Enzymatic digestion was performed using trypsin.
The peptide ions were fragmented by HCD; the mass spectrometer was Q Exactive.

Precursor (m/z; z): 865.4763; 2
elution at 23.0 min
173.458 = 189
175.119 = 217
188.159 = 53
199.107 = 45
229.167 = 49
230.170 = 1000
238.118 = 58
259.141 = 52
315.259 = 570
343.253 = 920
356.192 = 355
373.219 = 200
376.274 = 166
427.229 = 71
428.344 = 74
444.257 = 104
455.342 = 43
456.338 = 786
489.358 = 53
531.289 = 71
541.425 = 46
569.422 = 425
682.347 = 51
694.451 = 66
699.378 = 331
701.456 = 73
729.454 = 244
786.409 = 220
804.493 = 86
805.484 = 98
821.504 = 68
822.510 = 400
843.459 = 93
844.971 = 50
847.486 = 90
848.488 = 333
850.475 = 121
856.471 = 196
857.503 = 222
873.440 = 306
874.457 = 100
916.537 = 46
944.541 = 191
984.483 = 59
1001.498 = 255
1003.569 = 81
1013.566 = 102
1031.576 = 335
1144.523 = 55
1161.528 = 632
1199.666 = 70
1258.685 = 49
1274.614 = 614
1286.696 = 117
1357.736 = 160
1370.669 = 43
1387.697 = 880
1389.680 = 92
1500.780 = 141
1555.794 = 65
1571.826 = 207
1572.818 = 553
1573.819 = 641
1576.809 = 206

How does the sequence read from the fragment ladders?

The precursor ion at m/z 865.4763 carries charge 2+, so its neutral mass is 1728.938 Da.

Beginning at water plus a proton (19.018), read the y ions from the C-terminus:
y1 175.119: +156.101 = R
y3 373.219: +198.100 = a gap that may be P + T (this step gives no order)
y4 444.257: +71.038 = A
y5 531.289: +87.032 = S
y7 699.378: +168.089 = a gap that may be A + P (this step gives no order)
y8 786.409: +87.031 = S
y9 873.440: +87.031 = S
y10 1001.498: +128.058 = Q
y11 1161.528: +160.030 = C(+57.02)
y12 1274.614: +113.086 = L/I
y13 1387.697: +113.083 = L/I
What is left from the last y ion to MH+: 342.25 = L/I with the terminal +229.16

Series: b; read from: N-terminus; start: a proton (1.007):
b1 343.253: +342.246 = L/I with the terminal +229.16
b2 456.338: +113.085 = L/I
b3 569.422: +113.084 = L/I
b4 729.454: +160.032 = C(+57.02)
b5 857.503: +128.049 = Q
b6 944.541: +87.038 = S
b7 1031.576: +87.035 = S
b9 1199.666: +168.090 = a gap that may be A + P (this step gives no order)
b10 1286.696: +87.030 = S
b11 1357.736: +71.040 = A
Remainder from the last b ion to MH+ minus water: 354.20 = residues left unassigned

Reading, N- to C-terminus: [TMT6plex]-LLLC[Carbamidomethyl]QSS(168.090 Da)SA(198.100 Da)R (unresolved stretches are given as masses). I and L are not distinguished.

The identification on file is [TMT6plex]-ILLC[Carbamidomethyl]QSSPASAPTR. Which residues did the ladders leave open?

168.090 Da is PA, whose residues add up to 168.090.
198.100 Da is PT, whose residues add up to 198.100.
Its calculated mass is 1728.940 Da, and the precursor gives 1728.938.

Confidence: very strong, 99%
Fragment matches:
mz,ion
175.12,y1
199.11,internal PT
230.17,cleaved tag
259.14,y2-NH3
315.26,a1
343.25,b1
356.19,y3-NH3
373.22,y3
427.23,y4-NH3
428.34,a2
444.26,y4
456.34,b2
531.29,y5
541.43,a3
569.42,b3
682.35,y7-NH3
699.38,y7
701.46,a4
729.45,b4
786.41,y8
856.47,precursor-H2O++
857.50,b5
873.44,y9
944.54,b6
1001.50,y10
1013.57,b7-H2O
1031.58,b7
1161.53,y11
1199.67,b9
1274.61,y12
1286.70,b10
1357.74,b11
1370.67,y13-NH3
1387.70,y13